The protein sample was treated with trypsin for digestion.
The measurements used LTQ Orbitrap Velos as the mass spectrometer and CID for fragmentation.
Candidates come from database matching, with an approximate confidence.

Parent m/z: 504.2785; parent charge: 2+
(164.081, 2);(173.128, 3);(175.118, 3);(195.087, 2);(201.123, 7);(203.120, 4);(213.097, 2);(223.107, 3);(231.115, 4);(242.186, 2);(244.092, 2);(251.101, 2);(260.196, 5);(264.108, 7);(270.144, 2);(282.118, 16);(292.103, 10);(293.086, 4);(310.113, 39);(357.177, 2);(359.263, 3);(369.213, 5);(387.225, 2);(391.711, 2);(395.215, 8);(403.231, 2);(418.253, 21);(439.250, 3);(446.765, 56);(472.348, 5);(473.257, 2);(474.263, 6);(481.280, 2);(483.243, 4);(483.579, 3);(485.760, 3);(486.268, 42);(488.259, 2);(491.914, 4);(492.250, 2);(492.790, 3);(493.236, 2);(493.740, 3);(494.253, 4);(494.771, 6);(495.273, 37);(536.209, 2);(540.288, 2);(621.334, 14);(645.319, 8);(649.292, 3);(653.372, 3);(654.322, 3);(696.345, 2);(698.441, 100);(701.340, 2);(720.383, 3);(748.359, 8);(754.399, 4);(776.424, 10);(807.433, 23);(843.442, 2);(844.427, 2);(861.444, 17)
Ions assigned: 403.231 (y4), 474.263 (y5 +A), 621.334 (y6 +F), 807.433 (y8 +SV), 201.123 (b2 +VT), 387.225 (b4 +SV), 861.444 (b9), 395.215 (y8-H2O 2+), 270.144 (b3-H2O), 369.213 (b4-H2O), 173.128 (a2), 495.273 (p-H2O 2+)
Candidate peptides:
1) VTSVFANAAK, probability 0.99
Chemical formula: C45H74N12O14
Calculated mass: 1006.5447 Da
Precursor neutral mass: 1006.542 Da
Order not fixed by the main ion series: V1-T2, S3-V4, N7-A9